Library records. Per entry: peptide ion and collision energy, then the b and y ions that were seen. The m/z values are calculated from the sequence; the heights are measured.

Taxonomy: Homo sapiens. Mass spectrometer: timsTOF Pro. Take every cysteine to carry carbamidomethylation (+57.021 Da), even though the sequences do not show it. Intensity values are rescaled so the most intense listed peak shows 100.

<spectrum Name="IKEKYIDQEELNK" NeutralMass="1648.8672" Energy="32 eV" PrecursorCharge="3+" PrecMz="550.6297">
<mz_values>445.753 261.156 760.384 704.851 374.240 640.330 768.899 1151.558 632.325 875.411 662.387 503.282 1279.653</mz_values>
<intensity_values>100.0 81.5 79.6 78.7 75.7 68.0 67.0 63.1 60.2 46.6 45.6 44.7 41.7</intensity_values>
<annotation>"b7++" "y2" "y6" "y11++" "y3" "y10++" "y12++" "y9" "y5" "y7" "b5" "y4" "y10"</annotation>
</spectrum>

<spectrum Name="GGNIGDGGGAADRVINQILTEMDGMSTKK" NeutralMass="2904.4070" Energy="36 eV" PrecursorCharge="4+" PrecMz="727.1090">
<mz_values>229.093 1026.459 677.341 564.257 798.392 1040.032 376.255 463.287 1111.069 342.177 712.847 1127.507 594.328 651.349 620.799 1075.551 766.376 449.212 1240.591 897.417</mz_values>
<intensity_values>100.0 93.0 73.4 72.7 67.8 67.1 61.5 59.4 59.4 56.6 53.9 50.3 46.9 44.8 44.1 40.6 34.3 33.6 33.6 6.3</intensity_values>
<annotation>"b3" "y9" "y12++" "y10++" "y14++" "y18++" "y3" "y4" "y20++" "b4" "b16++" "y10" "y5" "y6" "y11++" "y19++" "y7" "y8++" "y11" "y8"</annotation>
</spectrum>

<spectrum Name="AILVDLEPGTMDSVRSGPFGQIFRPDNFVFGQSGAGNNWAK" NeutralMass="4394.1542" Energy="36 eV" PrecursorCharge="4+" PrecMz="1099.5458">
<mz_values>625.392 298.213 512.308 518.272 754.435 397.281</mz_values>
<intensity_values>100.0 73.7 54.0 43.1 36.5 25.5</intensity_values>
<annotation>"b6" "b3" "b5" "y4" "b7" "b4"</annotation>
</spectrum>

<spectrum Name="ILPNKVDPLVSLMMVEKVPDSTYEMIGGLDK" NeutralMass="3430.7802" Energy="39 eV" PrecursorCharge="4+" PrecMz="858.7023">
<mz_values>432.245 645.395 1089.667 513.252 489.267 713.332 762.866 1072.010 1172.068 1006.489 990.598 1384.184 262.140 588.853 710.915 602.351 940.969 1004.073 1328.604 390.734 776.435 877.514 607.292 891.435 1213.577 1554.787 375.224 780.461 733.391 1221.602 665.434 1025.497 439.261 1204.152 1425.657 862.434 566.366 1420.823</mz_values>
<intensity_values>100.0 94.7 94.1 90.8 87.5 82.2 82.2 80.9 75.0 71.7 69.1 67.1 65.8 64.5 63.8 61.2 58.5 57.2 53.3 52.6 46.0 46.0 44.7 44.7 42.1 38.2 36.8 36.8 35.5 35.5 34.9 34.9 31.6 26.3 25.0 13.8 7.9 5.9</intensity_values>
<annotation>"y4" "b12++" "b10" "y9++" "y5" "y13++" "y14++" "y19++" "y21++" "y18++" "b9" "y25++" "y2" "b11++" "b13++" "y6" "y17++" "b18++" "y12" "b7++" "b14++" "b8" "y11++" "y16++" "y11" "y28++" "y3" "b7" "y7" "y22++" "b6" "y9" "b8++" "b22++" "y13" "y8" "b5" "b13"</annotation>
</spectrum>

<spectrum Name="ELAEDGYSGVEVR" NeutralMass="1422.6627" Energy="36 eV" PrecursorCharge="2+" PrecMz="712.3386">
<mz_values>981.464 866.437 646.352 559.320 809.415 443.214 1181.543 1110.506 274.187 1021.447 403.230 558.241 314.171 778.325 243.134 615.262 502.298 865.357 1294.627 922.379</mz_values>
<intensity_values>100.0 96.6 58.9 56.5 48.0 41.9 38.5 31.0 28.7 24.9 23.3 20.9 19.6 19.0 16.2 15.4 15.0 11.5 7.9 7.3</intensity_values>
<annotation>"y9" "y8" "y6" "y5" "y7" "b4" "y11" "y10" "y2" "b10" "y3" "b5" "b3" "b7" "b2" "b6" "y4" "b8" "y12" "b9"</annotation>
</spectrum>

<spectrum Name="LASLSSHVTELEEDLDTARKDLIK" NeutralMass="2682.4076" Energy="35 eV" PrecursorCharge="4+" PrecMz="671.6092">
<mz_values>472.798 920.944 708.888 994.531 586.854 1106.576 644.367 944.997 1063.060 1150.092 896.484 1416.769 773.410</mz_values>
<intensity_values>100.0 81.9 77.4 75.9 69.2 56.4 51.9 48.1 42.8 41.4 40.6 24.8 15.0</intensity_values>
<annotation>"y8++" "b17++" "y12++" "y17++" "y10++" "y19++" "y11++" "y16++" "y18++" "y20++" "b9" "y12" "y13++"</annotation>
</spectrum>

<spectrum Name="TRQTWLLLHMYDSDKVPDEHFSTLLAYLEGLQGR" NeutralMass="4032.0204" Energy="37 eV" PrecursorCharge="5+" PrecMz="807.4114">
<mz_values>659.347 530.305 722.382 994.507 786.426 468.251 944.972 473.283 1012.594 935.495 772.431 1006.532</mz_values>
<intensity_values>100.0 97.6 90.2 70.8 63.4 61.8 58.5 55.3 50.4 44.7 37.4 33.3</intensity_values>
<annotation>"y6" "y5" "b11++" "b16++" "b6" "y8++" "b15++" "y4" "b8" "y8" "y7" "y9"</annotation>
</spectrum>